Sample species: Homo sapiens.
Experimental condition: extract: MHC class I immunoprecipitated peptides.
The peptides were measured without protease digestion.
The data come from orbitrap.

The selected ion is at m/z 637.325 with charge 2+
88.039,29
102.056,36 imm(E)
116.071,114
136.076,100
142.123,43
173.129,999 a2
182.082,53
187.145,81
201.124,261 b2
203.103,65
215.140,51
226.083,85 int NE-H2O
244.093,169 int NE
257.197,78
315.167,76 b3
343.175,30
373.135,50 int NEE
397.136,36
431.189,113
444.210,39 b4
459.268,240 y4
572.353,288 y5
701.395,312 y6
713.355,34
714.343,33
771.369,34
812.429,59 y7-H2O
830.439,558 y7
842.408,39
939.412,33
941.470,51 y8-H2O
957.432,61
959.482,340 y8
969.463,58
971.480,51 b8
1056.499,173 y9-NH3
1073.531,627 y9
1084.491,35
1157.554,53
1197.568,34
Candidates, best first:
1. SLNEEEIRANV (confidence 99%)
Elemental formula: C52H88N16O21; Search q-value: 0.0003; Protein's organism: Homo sapiens; Residues the ladder does not order: S1-L2, A9-V11